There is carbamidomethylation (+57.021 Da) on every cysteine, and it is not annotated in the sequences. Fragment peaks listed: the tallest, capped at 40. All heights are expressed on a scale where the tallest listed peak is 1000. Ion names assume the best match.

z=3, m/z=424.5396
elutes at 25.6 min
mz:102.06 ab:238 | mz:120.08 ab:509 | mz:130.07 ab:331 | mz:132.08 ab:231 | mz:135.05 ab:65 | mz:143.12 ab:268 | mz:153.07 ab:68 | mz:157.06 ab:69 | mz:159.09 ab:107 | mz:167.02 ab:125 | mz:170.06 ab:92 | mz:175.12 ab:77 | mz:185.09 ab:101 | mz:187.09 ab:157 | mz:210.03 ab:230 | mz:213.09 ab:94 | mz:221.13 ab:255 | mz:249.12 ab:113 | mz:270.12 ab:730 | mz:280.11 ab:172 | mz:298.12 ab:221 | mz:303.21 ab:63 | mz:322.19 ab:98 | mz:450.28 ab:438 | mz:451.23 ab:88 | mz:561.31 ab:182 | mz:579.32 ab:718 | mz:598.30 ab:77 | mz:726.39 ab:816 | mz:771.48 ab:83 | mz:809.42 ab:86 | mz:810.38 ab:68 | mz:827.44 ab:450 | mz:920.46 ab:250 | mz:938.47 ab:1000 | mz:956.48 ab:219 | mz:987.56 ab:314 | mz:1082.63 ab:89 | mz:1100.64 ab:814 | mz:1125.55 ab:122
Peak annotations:
303.21 → y2+
450.28 → y3+
579.32 → y4+
726.39 → y5+
827.44 → y6+
956.48 → y7+
561.31 → y4-H2O+
938.47 → y7-H2O+
298.12 → b2-H2O+
102.06 → a1+
221.13 → internal-TF-CO
249.12 → internal-TF
120.08 → Imm-F
159.09 → Imm-W
Best candidate: EWETFEFRK (confident)
Elemental formula: C60H82N14O17; Bonds covered: 6 of 8; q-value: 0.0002

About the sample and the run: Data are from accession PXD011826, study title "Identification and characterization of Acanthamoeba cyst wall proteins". The biological material was derived from Acanthamoeba castellanii str. Neff. Sample conditions: strain: Neff; material: purified mature cyst walls. The sample was digested using trypsin.